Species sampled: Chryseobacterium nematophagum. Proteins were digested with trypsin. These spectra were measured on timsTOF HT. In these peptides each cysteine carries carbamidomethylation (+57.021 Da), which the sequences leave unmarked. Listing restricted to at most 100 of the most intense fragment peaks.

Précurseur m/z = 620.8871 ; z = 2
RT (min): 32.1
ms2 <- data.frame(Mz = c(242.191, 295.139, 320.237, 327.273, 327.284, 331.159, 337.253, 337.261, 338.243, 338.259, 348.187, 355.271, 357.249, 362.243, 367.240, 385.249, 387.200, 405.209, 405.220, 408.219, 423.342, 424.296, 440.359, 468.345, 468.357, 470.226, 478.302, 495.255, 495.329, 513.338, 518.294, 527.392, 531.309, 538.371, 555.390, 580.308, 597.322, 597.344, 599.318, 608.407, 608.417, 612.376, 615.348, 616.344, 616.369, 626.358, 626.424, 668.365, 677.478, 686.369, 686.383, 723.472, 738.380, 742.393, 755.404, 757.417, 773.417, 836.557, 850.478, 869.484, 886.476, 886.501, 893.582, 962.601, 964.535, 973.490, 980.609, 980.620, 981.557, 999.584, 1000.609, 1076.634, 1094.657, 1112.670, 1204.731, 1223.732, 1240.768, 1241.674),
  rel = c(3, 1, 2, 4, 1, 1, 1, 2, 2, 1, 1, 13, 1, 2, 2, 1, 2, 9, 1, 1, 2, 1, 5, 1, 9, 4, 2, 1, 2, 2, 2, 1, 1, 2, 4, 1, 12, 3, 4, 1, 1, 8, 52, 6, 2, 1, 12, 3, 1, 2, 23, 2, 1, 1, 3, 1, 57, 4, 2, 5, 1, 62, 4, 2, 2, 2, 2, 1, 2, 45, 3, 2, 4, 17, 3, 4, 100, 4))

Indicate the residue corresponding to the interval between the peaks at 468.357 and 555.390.
Measured gap 87.033 versus residue mass 87.032: a match to serine (S).

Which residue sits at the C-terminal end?
K (lysine).

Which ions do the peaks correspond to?
y3+ = 348.187, y4+ = 405.209, y5+ = 518.294, y6+ = 615.348, y7+ = 686.383, y8+ = 773.417, y9+ = 886.501, y10+ = 999.584, y11+ = 1112.670, b3+ = 355.271, b4+ = 468.357, b5+ = 555.390, b6+ = 626.424, b7+ = 723.472, b7++ = 362.243, b8+ = 836.557, b9+ = 893.582, b10+ = 980.609, b11+ = 1094.657, y3-NH3+ = 331.159, y4-H2O+ = 387.200, y8-H2O+ = 755.404, y9-NH3+ = 869.484, b3-H2O+ = 337.261, b3-NH3+ = 338.243, b6-H2O+ = 608.417, b10-H2O+ = 962.601, a3+ = 327.273, a4+ = 440.359, a5+ = 527.392, p-NH3++ = 612.376, p+ = 1240.768

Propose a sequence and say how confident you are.
KLILSAPLGSNK
Match confidence: very high
Other possibilities: none

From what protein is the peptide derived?
T9SS C-terminal target domain-containing protein (D1632_17685, A0A3M7L5X6), residues 236 to 247.

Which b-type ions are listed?
b3, b4, b5, b6, b7, b8, b9, b10 and b11.

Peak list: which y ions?
y3, y4, y5, y6, y7, y8, y9, y10 and y11.